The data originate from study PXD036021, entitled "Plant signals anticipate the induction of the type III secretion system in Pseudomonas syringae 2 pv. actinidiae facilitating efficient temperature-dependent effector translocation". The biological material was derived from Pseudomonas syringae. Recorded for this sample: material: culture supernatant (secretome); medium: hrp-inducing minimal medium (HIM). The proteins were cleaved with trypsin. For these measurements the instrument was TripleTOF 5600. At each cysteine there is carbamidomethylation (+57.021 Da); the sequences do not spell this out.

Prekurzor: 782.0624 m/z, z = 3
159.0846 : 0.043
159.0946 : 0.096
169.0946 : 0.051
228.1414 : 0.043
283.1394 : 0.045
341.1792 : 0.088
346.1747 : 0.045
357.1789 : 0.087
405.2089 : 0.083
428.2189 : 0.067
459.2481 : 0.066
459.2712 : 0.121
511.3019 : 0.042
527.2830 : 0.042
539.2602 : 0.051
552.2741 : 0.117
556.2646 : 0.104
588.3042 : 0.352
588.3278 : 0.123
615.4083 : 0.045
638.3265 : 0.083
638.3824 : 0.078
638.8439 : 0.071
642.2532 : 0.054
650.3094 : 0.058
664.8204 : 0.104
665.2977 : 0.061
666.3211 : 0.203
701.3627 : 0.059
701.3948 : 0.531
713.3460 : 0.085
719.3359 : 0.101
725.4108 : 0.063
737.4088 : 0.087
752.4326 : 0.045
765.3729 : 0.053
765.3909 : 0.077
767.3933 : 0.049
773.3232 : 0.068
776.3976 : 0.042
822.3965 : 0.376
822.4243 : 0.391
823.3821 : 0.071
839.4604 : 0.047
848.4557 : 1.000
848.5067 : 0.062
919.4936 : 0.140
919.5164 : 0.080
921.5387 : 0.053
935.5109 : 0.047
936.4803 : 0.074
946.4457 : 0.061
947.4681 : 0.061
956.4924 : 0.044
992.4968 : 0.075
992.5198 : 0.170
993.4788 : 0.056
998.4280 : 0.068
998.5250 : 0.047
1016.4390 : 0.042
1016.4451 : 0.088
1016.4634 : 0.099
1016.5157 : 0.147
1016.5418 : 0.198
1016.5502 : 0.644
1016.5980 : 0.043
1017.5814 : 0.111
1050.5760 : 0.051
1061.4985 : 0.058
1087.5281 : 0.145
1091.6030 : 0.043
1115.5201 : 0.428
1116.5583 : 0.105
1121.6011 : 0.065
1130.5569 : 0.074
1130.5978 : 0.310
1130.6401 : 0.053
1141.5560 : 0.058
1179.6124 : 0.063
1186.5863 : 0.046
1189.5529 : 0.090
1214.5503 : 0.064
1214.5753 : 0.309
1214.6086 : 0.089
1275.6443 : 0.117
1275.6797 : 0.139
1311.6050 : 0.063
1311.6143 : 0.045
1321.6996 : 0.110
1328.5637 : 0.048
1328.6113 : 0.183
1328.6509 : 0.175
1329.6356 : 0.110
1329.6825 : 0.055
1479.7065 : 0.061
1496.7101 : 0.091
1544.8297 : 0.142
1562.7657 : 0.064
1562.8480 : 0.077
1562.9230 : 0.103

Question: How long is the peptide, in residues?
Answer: 21 residues long.

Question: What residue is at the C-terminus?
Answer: The residue is arginine (R).

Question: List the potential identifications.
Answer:
1. MGWDSPVKDVVNPAFIELNGR (near certain)

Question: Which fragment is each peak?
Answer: 159.0946 is W immonium | 169.0946 is int. PA | 283.1394 is int. NPA | 459.2712 is y4 | 588.3042 is y5 | 638.3824 is int. PVKDVV | 664.8204 is b12²⁺ | 701.3948 is y6 | 713.3460 is b13²⁺ | 773.3232 is b7 | 776.3976 is parent-NH3³⁺ | 822.3965 is b15²⁺ | 848.4557 is y7 | 919.4936 is y8 | 998.4280 is b9-H2O | 998.5250 is y9-H2O | 1016.4451 is b9 | 1016.5502 is y9 | 1115.5201 is b10 | 1130.5978 is y10 | 1186.5863 is a11 | 1214.5753 is b11 | 1311.6050 is b12-NH3 | 1328.6113 is b12 | 1479.7065 is b14-NH3 | 1496.7101 is b14

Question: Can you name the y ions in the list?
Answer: y4, y5, y6, y7, y8, y9 and y10.